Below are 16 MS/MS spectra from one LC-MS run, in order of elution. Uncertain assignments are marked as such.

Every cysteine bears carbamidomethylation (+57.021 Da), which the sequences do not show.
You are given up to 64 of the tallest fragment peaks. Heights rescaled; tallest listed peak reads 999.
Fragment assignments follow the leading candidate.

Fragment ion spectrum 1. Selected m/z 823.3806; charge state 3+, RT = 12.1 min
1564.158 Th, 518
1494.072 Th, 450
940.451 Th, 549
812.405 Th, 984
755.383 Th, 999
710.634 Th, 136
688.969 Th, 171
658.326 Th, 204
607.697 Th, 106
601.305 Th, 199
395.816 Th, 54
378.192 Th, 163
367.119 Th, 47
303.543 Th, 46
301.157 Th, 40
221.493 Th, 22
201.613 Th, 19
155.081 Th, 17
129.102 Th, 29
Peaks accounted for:
601.305	y(7)
301.157	y(7)++
658.326	y(8)
755.383	y(9)
378.192	y(9)++
812.405	y(10)
940.451	y(12)
155.081	int. GP
Proposed peptide: VKQEEGAEEGVEDGAGAGPGPSGAGGR
Probability: 60%

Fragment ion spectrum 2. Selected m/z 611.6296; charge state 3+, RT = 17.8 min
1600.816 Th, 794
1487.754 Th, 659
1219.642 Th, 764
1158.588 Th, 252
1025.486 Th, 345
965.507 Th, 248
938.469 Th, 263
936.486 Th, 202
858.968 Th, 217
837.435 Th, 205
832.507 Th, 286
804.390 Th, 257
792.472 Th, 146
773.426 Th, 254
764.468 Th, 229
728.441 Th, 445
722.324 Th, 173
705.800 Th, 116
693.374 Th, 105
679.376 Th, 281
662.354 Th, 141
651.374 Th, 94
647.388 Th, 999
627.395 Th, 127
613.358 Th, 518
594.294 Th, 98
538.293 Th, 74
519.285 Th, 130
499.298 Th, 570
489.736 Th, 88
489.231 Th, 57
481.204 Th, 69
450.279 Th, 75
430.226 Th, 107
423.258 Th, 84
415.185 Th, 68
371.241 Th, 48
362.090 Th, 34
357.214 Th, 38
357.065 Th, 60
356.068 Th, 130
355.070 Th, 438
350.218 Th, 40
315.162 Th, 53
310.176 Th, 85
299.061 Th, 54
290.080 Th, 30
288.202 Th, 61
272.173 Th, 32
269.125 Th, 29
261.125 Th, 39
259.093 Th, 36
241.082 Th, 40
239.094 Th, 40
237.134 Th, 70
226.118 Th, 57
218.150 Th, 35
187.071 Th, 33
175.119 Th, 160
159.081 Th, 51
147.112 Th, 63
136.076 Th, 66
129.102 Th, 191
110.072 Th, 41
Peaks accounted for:
147.112	y(1)
310.176	y(2)
423.258	y(3)
538.293	y(4)
651.374	y(5)
837.435	y(7)
938.469	y(8)
187.071	b(2)
705.800	b(14)++
129.102	y(1)-H2O
481.204	b(5)-H2O
110.072	immonium H
136.076	immonium Y
Proposed peptide: EGNPTHSATTGELDIYK
Probability: 90%
Bond coverage: 8 of 16 | Protein match: UTP-monosaccharide-1-phosphate uridylyltransferase (CHLRE_14g621751v5, A0A2K3CY14) | Position in protein: 544-560 | Protein's organism: Chlamydomonas reinhardtii

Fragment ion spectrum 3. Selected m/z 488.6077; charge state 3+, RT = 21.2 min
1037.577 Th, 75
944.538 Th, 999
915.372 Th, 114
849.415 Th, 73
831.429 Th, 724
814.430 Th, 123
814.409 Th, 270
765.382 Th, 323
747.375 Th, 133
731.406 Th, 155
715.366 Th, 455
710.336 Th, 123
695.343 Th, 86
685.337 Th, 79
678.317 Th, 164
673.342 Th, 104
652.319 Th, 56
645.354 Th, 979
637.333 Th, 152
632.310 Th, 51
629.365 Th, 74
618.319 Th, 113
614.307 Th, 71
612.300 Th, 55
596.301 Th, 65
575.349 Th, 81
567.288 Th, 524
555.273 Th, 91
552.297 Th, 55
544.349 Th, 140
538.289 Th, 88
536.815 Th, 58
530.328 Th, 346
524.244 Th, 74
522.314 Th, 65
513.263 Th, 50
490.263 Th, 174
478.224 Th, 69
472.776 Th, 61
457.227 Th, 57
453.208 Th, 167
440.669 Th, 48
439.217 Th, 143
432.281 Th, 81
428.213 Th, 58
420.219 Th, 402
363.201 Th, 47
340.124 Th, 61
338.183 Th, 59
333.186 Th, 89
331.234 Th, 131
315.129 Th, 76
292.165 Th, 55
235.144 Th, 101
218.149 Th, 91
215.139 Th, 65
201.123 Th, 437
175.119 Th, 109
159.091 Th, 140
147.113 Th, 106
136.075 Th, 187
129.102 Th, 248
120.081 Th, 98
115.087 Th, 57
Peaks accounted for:
147.113	y(1)
218.149	y(2)
331.234	y(3)
432.281	y(4)
944.538	y(9)
472.776	y(9)++
536.815	y(10)++
567.288	b(10)++
129.102	y(1)-H2O
201.123	a(2)
513.263	int. PNSTI
136.075	immonium Y
Proposed peptide: DIYKPNSTITIAK
Probability: 99%
Bond coverage: 6 of 12 | Protein match: DNA-directed RNA polymerase subunit beta'' (rpoC2, Q7PCJ6) | Position in protein: 356-368 | Protein's organism: Chlamydomonas reinhardtii
Another precursor seems to contribute: LDSHLAEQFSTGR (3+, m/z 487.58): y(1) 175.119, y(3) 333.186, y(4) 420.219, b(4) 453.208, b(6) 637.333, y(6) 695.343

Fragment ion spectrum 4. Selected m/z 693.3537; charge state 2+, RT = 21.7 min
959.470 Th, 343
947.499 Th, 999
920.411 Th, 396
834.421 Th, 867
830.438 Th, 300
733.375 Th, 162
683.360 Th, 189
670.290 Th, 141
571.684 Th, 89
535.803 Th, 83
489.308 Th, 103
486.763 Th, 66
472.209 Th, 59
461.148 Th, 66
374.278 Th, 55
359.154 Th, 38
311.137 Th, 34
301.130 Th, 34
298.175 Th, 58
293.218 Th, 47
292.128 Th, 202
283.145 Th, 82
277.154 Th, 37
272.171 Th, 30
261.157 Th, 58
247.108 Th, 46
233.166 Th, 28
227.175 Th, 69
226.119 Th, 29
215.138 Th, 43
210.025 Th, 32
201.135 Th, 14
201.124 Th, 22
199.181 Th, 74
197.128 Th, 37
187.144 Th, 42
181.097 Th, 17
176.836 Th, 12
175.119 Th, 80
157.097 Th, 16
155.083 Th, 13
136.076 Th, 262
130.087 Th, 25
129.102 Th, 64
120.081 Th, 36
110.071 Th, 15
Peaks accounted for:
374.278	y(3)
489.308	y(4)
733.375	y(6)
834.421	y(7)
947.499	y(8)
292.128	b(3)
129.102	y(1)-H2O
130.087	y(1)-NH3
187.144	int. LT-CO
197.128	int. LT-H2O
215.138	int. LT
283.145	int. YF-CO
311.137	int. YF
359.154	int. DDK
120.081	immonium F
136.076	immonium Y
Proposed peptide: GAYFLTEDDKVK
Probability: 99%
Bond coverage: 6 of 11

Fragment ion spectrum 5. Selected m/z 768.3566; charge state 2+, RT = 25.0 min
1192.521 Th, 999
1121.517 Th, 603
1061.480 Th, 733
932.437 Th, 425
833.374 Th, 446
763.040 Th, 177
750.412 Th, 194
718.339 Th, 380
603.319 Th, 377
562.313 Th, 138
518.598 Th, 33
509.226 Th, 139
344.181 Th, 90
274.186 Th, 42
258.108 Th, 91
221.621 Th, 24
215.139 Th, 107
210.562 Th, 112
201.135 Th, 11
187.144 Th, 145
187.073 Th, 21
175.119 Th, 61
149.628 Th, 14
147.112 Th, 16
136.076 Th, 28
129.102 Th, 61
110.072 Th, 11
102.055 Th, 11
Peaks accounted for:
175.119	y(1)
603.319	y(6)
718.339	y(7)
833.374	y(8)
932.437	y(9)
1061.480	y(10)
1192.521	y(11)
215.139	b(2)
344.181	b(3)
187.144	a(2)
187.073	int. DA
258.108	int. DAA
102.055	immonium E
Proposed peptide: TLEMEVDDAATGQR
Probability: 99%
Bond coverage: 8 of 13

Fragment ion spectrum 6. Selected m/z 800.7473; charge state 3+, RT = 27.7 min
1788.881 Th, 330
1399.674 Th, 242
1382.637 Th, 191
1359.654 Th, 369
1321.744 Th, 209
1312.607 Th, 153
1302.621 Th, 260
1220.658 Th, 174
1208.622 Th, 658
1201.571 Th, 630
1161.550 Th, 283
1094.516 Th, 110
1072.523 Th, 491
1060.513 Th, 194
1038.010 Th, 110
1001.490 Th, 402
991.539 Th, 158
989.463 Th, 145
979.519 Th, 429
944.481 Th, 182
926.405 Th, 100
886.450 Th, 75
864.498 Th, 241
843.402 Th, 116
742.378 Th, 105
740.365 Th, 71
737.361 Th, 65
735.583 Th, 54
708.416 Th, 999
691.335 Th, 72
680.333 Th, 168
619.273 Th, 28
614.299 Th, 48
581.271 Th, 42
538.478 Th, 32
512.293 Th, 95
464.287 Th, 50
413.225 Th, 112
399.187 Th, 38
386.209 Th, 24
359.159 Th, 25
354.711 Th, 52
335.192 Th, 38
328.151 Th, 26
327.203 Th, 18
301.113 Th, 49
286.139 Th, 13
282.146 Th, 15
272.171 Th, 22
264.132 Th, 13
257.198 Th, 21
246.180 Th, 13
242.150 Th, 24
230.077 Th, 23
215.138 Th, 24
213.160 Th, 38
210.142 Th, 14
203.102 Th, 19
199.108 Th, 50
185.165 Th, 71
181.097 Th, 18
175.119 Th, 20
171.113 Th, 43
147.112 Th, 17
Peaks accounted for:
175.119	y(1)
413.225	y(3)
512.293	y(4)
708.416	y(6)
354.711	y(6)++
864.498	y(8)
979.519	y(9)
1208.622	y(11)
1788.881	y(17)
944.481	y(18)++
213.160	b(2)
327.203	b(3)
185.165	a(2)
286.139	int. DAV
301.113	int. NDA
Proposed peptide: VLNDAVSEGGHLTQDGVPVVTHR
Probability: 99%
Bond coverage: 11 of 22 | Protein match: Uncharacterized protein (CHLRE_12g558600v5, A0A2K3D5P3) | Position in protein: 382-404 | Protein's organism: Chlamydomonas reinhardtii
Another precursor seems to contribute: TTPTEAGTTYDFAVK (2+, m/z 801.39): y(1) 147.112, b(2) 203.102, y(2) 246.180, y(4) 464.287, y(6) 742.378, y(9) 1001.490, y(10) 1072.523, y(11) 1201.571, y(12) 1302.621, y(13) 1399.674

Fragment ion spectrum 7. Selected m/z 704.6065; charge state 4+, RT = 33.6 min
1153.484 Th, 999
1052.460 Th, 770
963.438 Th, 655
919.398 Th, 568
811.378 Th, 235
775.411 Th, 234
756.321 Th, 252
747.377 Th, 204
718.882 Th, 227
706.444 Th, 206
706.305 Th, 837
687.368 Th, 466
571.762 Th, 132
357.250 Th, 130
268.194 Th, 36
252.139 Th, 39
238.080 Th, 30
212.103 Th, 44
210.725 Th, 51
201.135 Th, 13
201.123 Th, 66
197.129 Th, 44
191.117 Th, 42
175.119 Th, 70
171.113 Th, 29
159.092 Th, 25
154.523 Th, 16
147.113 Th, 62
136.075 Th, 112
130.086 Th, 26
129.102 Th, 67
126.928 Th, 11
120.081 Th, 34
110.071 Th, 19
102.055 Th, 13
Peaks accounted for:
147.113	y(1)
718.882	y(13)++
775.411	y(14)++
687.368	y(18)+++
756.321	b(7)
919.398	b(8)
1153.484	b(10)
129.102	y(1)-H2O
130.086	y(1)-NH3
171.113	int. LG
102.055	immonium E
110.071	immonium H
136.075	immonium Y
Proposed peptide: RPQSGDDYYAILGVEHNATPDQIKK
Probability: 90%
Bond coverage: 6 of 24 | Protein match: J domain-containing protein (CHLRE_06g260350v5, A0A2K3DMQ4) | Position in protein: 154-178 | Protein's organism: Chlamydomonas reinhardtii

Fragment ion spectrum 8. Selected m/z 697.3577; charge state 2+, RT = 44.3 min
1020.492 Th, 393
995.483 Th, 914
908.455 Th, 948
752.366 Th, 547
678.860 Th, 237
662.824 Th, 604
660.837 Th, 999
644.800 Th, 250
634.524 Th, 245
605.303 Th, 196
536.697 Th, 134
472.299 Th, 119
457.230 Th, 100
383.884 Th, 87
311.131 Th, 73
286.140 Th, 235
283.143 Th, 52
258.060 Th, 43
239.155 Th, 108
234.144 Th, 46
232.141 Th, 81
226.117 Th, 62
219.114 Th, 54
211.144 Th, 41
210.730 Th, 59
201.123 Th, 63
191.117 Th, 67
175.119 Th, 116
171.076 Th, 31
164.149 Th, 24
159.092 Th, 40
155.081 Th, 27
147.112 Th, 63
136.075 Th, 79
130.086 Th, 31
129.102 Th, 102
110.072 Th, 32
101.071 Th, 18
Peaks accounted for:
175.119	y(1)
605.303	y(6)
752.366	y(7)
908.455	y(9)
995.483	y(10)
286.140	b(3)
201.123	int. LS
Proposed peptide: LGDLSGVFNATGSR
Probability: 90%
Bond coverage: 6 of 13 | Protein match: UBC core domain-containing protein (CHLRE_12g510300v5, A0A2K3D2N2) | Position in protein: 506-519 | Protein's organism: Chlamydomonas reinhardtii

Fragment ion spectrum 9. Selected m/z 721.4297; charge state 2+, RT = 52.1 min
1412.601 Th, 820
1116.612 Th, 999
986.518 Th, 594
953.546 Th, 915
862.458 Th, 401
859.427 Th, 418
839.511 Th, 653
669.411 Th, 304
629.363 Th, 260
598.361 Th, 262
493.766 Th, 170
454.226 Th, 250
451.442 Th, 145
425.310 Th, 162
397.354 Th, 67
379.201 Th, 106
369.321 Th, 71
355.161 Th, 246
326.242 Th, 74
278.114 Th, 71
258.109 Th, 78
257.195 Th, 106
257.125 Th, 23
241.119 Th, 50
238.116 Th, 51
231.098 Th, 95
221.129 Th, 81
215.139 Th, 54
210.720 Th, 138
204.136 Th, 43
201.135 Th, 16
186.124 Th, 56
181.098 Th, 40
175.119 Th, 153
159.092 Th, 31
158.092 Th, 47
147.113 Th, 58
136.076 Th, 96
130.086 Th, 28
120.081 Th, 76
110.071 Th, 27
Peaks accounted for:
175.119	y(1)
598.361	y(6)
669.411	y(7)
839.511	y(9)
953.546	y(10)
1116.612	y(11)
326.242	b(3)
158.092	y(1)-NH3
278.114	int. YN
136.076	immonium Y
Proposed peptide: VIIYNGLAPAVVGR
Probability: 90%
Bond coverage: 6 of 13 | Protein match: U3 small nucleolar RNA-associated protein 15 C-terminal domain-containing protein (CHLRE_03g196850v5, A0A2K3DYQ4) | Position in protein: 66-79 | Protein's organism: Chlamydomonas reinhardtii

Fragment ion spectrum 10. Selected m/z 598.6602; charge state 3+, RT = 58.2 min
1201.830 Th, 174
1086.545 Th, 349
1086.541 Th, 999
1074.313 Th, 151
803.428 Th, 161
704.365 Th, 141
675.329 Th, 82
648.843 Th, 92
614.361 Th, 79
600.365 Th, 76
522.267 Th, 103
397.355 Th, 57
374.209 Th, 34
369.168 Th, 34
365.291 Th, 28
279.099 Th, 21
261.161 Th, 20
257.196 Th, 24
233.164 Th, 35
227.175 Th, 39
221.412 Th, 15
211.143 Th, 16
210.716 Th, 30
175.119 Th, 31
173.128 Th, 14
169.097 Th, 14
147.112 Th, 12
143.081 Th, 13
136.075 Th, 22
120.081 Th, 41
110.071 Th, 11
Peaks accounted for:
175.119	y(1)
675.329	y(5)
803.428	y(6)
1086.545	y(9)
648.843	y(11)++
227.175	b(2)
704.365	y(12)-H2O++
Proposed peptide: LLAAEPLPADKWAGWR
Probability: 90%
Bond coverage: 6 of 15

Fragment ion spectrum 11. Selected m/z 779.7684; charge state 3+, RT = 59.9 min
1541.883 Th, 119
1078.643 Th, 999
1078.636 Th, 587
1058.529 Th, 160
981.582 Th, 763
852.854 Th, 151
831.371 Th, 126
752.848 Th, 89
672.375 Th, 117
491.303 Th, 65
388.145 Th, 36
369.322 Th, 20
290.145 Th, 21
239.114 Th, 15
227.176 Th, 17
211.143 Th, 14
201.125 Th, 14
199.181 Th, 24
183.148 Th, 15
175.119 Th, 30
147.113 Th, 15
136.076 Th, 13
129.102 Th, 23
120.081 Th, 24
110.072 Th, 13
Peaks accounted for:
175.119	y(1)
672.375	y(5)
981.582	y(8)
1078.636	y(9)
183.148	int. PL-CO
211.143	int. PL
120.081	immonium F
Proposed peptide: LKEVIDNQTFAPPLVQLQQR
Probability: 60%

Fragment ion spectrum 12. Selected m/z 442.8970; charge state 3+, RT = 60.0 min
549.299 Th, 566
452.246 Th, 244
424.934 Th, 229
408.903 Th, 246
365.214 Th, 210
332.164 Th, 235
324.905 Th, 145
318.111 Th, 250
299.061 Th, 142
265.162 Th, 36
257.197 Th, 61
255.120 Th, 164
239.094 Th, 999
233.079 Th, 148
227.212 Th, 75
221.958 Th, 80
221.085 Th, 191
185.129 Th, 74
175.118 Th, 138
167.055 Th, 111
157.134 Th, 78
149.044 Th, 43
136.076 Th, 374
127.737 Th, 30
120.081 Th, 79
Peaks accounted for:
365.214	y(3)
452.246	y(4)
549.299	y(5)
185.129	b(2)
157.134	a(2)
318.111	int. MAD
120.081	immonium F
136.076	immonium Y
Proposed peptide: AIMADLYPSFAK
Probability: 90%
Bond coverage: 4 of 11 | Protein match: Photosystem I P700 chlorophyll a apoprotein A1 (psaA, P12154) | Position in protein: 248-259 | Protein's organism: Chlamydomonas reinhardtii

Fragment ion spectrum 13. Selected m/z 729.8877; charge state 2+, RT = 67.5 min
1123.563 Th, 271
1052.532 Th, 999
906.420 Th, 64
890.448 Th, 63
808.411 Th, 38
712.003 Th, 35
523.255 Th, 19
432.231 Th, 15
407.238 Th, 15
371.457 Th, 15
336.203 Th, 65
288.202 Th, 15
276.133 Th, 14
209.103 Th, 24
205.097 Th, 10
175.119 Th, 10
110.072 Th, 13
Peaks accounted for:
175.119	y(1)
808.411	y(6)
1052.532	y(8)
1123.563	y(9)
336.203	b(3)
407.238	b(4)
209.103	int. HA
110.072	immonium H
Proposed peptide: VVHAPFSWVFNR
Probability: 90%
Bond coverage: 4 of 11 | Protein match: Uncharacterized protein (CHLRE_17g701700v5, A8IQB8) | Position in protein: 386-397 | Protein's organism: Chlamydomonas reinhardtii

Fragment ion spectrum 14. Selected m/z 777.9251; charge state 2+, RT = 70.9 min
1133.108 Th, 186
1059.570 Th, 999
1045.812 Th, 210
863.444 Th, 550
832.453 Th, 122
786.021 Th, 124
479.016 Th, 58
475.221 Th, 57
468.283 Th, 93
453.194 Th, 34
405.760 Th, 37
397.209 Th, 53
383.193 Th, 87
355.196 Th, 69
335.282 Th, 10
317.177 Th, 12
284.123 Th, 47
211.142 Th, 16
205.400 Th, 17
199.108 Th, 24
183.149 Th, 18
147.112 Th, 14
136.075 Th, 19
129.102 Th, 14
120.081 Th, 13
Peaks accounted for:
147.112	y(1)
863.444	y(7)
1059.570	y(9)
211.142	b(2)
397.209	b(4)
129.102	y(1)-H2O
183.149	a(2)
199.108	int. PT
284.123	int. PEG
383.193	int. PEGV
120.081	immonium F
Proposed peptide: LPEGVPVPTEFLEK
Probability: 90%
Bond coverage: 5 of 13 | Protein match: STAS domain-containing protein (CHLRE_09g401293v5, A0A2K3DF23) | Position in protein: 436-449 | Protein's organism: Chlamydomonas reinhardtii

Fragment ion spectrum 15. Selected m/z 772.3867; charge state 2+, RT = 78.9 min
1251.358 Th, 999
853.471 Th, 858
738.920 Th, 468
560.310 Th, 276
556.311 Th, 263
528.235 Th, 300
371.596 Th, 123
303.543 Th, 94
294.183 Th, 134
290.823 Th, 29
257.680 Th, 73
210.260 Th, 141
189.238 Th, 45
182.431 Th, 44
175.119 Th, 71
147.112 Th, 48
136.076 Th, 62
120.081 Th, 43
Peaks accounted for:
147.112	y(1)
294.183	y(2)
556.311	y(4)
853.471	y(7)
528.235	b(5)
120.081	immonium F
136.076	immonium Y
Proposed peptide: (-17.03)-QSLDTYPTVYVFK
Probability: 90%
Bond coverage: 5 of 12 | Protein match: Ribosome assembly factor mrt4 (CHLRE_06g261700v5, A0A2K3DMS1) | Position in protein: 32-44 | Protein's organism: Chlamydomonas reinhardtii

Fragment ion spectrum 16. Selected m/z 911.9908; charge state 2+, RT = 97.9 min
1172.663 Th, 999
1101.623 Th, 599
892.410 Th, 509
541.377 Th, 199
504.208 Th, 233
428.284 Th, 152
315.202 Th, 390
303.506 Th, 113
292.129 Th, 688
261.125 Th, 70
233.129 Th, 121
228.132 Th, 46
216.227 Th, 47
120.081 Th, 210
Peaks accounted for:
315.202	y(3)
428.284	y(4)
541.377	y(5)
1101.623	y(11)
1172.663	y(12)
292.129	b(3)
233.129	int. PY-CO
261.125	int. PY
504.208	int. PYAGD
120.081	immonium F
Proposed peptide: SGFVPYAGDGFALLLPAK
Probability: 90%
Bond coverage: 6 of 17 | Protein match: Oxygen-evolving enhancer protein 2, chloroplastic (PSBP, P11471) | Position in protein: 73-90 | Protein's organism: Chlamydomonas reinhardtii

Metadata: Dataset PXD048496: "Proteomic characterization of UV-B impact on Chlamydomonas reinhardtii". Species sampled: Chlamydomonas reinhardtii. The sample: material: cells, membrane-enriched pellet; treatment: control (UV-B blocked); time: 16 h; medium: High Salt Medium. Protease used: trypsin. The mass spectrometer was Q Exactive HF.